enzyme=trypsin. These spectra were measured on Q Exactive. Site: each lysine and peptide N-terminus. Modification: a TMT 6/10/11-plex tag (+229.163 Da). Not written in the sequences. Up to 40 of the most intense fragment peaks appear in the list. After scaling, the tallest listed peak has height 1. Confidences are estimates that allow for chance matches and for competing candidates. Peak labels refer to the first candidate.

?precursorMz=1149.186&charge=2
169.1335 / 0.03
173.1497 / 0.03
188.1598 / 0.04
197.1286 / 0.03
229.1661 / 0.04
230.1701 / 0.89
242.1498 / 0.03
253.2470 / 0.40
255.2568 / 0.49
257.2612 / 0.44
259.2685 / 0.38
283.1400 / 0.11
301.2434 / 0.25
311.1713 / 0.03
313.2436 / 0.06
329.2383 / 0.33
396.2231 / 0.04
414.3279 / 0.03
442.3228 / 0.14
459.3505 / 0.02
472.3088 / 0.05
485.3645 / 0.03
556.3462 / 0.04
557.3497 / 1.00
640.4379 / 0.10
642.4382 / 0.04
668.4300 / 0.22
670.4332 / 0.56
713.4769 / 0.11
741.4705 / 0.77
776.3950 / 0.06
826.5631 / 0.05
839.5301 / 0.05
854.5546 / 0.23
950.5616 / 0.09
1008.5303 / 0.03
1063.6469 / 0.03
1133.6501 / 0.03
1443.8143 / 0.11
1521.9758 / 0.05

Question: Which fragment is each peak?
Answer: 557.3497 [b3], 230.1701 [tag ion], 741.4705 [b5], 670.4332 [b4], 329.2383 [b1], 301.2434 [a1], 854.5546 [b6], 668.4300 [int. PVNK], 442.3228 [b2], 283.1400 [int. PGQ], 713.4769 [a5], 1443.8143 [y11], 776.3950 [y7], 472.3088 [int. NK], 1521.9758 [b10], 826.5631 [a6], 642.4382 [a4], 396.2231 [int. PGQL], 1133.6501 [y8], 311.1713 [int. PVN], 242.1498 [int. QL], 197.1286 [int. PV], 169.1335 [int. PV-28], 414.3279 [a2]

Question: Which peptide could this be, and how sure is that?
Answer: VLDLAIPVNKPGQLQSF - 0.99

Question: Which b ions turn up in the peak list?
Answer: b1, b2, b3, b4, b5, b6 and b10.

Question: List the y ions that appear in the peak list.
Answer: y7, y8 and y11.